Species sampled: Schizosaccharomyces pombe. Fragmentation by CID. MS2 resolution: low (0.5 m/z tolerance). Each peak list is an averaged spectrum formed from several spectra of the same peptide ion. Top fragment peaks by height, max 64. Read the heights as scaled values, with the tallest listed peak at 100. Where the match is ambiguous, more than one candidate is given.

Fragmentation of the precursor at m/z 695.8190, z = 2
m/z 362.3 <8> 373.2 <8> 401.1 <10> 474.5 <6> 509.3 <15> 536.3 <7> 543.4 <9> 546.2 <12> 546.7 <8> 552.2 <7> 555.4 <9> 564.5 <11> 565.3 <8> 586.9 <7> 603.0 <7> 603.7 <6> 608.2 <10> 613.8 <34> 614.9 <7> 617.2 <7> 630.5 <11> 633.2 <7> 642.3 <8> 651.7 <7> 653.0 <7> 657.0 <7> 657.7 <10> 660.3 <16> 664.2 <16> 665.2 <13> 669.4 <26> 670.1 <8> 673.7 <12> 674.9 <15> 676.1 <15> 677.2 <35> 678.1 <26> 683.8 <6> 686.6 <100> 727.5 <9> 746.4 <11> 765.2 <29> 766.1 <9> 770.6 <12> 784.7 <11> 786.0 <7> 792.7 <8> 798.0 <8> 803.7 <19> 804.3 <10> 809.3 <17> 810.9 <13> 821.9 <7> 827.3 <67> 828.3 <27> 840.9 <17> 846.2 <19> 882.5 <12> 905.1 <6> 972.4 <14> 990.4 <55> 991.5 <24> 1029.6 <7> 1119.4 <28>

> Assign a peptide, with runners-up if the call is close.
GTLEYGTC[+57.0215]FGGTK [secure]

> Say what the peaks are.
686.6  prec-18(2+)
827.3  y8
990.4  y9
1119.4  y10
828.3  y8 M+1
669.4  y6
991.5  y9 M+1
509.3  y5
972.4  y9-18
882.5  b8
546.2  b5-18
564.5  b5
401.1  b4
362.3  y4
373.2  a4
536.3  a5
1029.6  b9

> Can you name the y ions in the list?
y4, y5, y6, y8, y9 and y10.

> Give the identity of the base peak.
m/z 686.6, ion prec-18(2+), the whole peptide after loss of water.

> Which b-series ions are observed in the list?
b4, b5, b8 and b9.